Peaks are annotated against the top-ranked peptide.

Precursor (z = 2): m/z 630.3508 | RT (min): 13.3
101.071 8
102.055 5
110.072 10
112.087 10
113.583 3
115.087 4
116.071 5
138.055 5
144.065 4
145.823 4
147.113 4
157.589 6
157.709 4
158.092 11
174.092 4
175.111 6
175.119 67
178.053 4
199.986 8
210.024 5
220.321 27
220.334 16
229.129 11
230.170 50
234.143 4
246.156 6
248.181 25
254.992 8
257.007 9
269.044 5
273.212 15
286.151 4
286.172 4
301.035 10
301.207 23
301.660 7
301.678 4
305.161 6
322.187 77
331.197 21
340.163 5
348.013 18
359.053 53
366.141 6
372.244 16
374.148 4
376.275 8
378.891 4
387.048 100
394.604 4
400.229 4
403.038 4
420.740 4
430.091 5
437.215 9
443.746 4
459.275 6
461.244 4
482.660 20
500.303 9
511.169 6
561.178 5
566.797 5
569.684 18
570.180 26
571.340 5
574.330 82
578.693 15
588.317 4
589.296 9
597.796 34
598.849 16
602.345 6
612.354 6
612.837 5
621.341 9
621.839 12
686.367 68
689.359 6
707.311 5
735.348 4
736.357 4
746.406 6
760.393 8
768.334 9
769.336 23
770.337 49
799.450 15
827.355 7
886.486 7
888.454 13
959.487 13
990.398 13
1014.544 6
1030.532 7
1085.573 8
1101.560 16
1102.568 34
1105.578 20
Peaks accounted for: 175.12 -> y1; 246.16 -> y2; 461.24 -> y4; 574.33 -> y5; 689.36 -> y6; 760.39 -> y7; 888.45 -> y8; 959.49 -> y9; 301.21 -> b1; 372.24 -> b2; 500.30 -> b3; 571.34 -> b4; 686.37 -> b5; 799.45 -> b6; 886.49 -> b7; 1014.54 -> b8; 1085.57 -> b9; 158.09 -> y1-NH3; 229.13 -> y2-NH3; 273.21 -> a1; 621.34 -> precursor-H2O 2+; 621.84 -> precursor-NH3 2+; 101.07 -> immonium Q; 112.09 -> immonium R-NH3; 230.17 -> whole tag
Shortlist:
  [+229.1629]-AAQADLSQAR (0.99)
Calculated mass: 1258.6833 Da
Error: +3.0 ppm
Share of listed intensity explained: 34%
Bonds covered: 9 of 9
Protein match: ATP synthase subunit b (atpF, A0A6P1ZK33)
Taxon: Oceanidesulfovibrio marinus
Neutral mass: 1258.687 Da
Peptide ends: one end was not made by the enzyme

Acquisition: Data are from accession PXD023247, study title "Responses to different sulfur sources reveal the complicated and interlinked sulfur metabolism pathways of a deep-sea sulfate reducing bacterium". Sample from Oceanidesulfovibrio marinus. Conditions of this sample: run type: fraction series; strain: CS1; material: cells. The digest was prepared with trypsin. The peptide ions were fragmented by HCD; the mass spectrometer was Q Exactive Plus.